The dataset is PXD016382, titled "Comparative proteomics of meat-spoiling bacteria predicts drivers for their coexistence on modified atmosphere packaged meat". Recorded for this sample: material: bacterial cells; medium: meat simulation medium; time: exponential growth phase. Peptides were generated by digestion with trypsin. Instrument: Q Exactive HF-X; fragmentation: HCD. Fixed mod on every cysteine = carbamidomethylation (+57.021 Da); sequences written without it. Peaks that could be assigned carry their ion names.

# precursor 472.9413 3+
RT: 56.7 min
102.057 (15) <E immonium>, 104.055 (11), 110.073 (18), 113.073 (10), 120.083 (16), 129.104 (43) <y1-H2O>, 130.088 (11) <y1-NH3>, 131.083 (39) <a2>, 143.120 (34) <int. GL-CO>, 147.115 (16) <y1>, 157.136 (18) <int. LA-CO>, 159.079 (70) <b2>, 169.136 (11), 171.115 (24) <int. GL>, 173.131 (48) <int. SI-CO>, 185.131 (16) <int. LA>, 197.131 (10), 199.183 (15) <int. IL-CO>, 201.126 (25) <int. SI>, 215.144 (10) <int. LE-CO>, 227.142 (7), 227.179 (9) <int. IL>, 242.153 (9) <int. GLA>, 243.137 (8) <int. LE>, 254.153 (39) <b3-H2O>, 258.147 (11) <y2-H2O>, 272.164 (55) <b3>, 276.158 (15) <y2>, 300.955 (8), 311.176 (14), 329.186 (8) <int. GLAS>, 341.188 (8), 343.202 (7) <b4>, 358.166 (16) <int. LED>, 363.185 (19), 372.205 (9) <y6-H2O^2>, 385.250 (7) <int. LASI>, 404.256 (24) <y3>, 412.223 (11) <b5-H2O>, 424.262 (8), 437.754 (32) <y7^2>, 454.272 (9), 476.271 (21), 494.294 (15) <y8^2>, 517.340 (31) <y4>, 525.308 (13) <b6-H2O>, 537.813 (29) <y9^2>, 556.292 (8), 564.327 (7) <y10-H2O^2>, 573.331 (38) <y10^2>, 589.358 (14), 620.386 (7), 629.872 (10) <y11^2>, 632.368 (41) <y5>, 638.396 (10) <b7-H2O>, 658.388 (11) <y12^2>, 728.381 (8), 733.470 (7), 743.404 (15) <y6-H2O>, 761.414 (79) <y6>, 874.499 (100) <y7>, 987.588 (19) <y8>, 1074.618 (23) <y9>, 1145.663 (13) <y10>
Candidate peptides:
1) TGLASILEDLKEK (confidence 0.99)
PTMs: none
Monoisotopic mass: 1415.7872 Da
Precursor mass error: +10.5 ppm
Share of listed intensity explained: 84%